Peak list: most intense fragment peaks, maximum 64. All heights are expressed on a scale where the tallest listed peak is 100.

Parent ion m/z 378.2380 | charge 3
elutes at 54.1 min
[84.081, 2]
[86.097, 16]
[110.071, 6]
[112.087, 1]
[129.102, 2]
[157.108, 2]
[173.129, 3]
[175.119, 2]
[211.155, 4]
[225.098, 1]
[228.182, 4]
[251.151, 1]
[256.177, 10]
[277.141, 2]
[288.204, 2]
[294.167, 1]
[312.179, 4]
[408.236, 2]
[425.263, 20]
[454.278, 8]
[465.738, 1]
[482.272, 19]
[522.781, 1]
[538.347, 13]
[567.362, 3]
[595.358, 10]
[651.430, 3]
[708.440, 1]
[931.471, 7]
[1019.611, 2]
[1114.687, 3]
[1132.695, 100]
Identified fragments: 288.204 [y2]; 425.263 [y3]; 538.347 [y4]; 651.430 [y5]; 256.177 [b2]; 482.272 [b4]; 595.358 [b5]; 708.440 [b6]; 408.236 [y3-NH3]; 228.182 [a2]; 454.278 [a4]; 567.362 [a5]; 1132.695 [parent]; 251.151 [int. LH]; 294.167 [int. HR]; 86.097 [Imm-L/I]; 110.071 [Imm-H]; 112.087 [Imm-R-NH3]
Candidate sequences:
  RVPELLHRL (confident, 99%)
PTMs: none
Elemental formula: C51H89N17O12
Share of listed intensity explained: 87%
Bond coverage: 5 of 8
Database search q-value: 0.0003
Protein's organism: Homo sapiens

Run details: The specimen is from Homo sapiens. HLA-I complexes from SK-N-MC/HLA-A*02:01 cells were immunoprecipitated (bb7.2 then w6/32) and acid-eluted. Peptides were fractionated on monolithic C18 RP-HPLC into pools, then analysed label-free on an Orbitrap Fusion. Conditions of this sample: run type: fraction series; strain: SK-N-MC expressing HLA-A*02:01; material: cells; health: Ewing sarcoma; treatment: untreated; extract: HLA class I peptides (bb7.2 immunoprecipitation); fraction: 3. These are peptides measured without any protease digest. MS used: Orbitrap Fusion.